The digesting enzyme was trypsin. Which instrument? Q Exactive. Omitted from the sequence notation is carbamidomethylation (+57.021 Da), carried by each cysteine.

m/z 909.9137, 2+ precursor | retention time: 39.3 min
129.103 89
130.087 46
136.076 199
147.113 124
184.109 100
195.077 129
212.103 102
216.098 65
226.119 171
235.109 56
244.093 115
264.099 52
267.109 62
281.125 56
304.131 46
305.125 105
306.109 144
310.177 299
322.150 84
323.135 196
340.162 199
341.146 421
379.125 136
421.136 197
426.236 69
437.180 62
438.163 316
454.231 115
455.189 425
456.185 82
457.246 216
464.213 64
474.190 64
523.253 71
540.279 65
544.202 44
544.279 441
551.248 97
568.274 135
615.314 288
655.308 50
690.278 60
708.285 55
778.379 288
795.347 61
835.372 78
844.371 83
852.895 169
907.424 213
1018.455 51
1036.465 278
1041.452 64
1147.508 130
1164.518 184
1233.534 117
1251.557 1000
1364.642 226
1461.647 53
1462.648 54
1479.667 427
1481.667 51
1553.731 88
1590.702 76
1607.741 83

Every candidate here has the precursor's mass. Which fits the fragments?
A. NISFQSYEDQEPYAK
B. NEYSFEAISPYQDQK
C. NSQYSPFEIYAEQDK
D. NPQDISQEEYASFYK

D, that is, NPQDISQEEYASFYK. Match counts for b and y ions: 2 for A, 5 for B, 2 for C and 20 for D.

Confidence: very strong
Fragment ions: 147.113 y1+; 310.177 y2+; 457.246 y3+; 544.279 y4+; 615.314 y5+; 778.379 y6+; 907.424 y7+; 1036.465 y8+; 1164.518 y9+; 1251.557 y10+; 1364.642 y11+; 1479.667 y12+; 1607.741 y13+; 852.895 y14++; 212.103 b2+; 340.162 b3+; 455.189 b4+; 568.274 b5+; 655.308 b6+; 1041.452 b9+; 129.103 y1-H2O+; 130.087 y1-NH3+; 1018.455 y8-H2O+; 1147.508 y9-NH3+; 1461.647 y12-H2O+; 1462.648 y12-NH3+; 1590.702 y13-NH3+; 195.077 b2-NH3+; 322.150 b3-H2O+; 323.135 b3-NH3+; 437.180 b4-H2O+; 438.163 b4-NH3+; 551.248 b5-NH3+; 184.109 a2+; 540.279 a5+; 216.098 int SQ; 226.119 int PQ; 235.109 int YA; 244.093 int QD; 341.146 int PQD; 454.231 int PQDI; 136.076 Imm-Y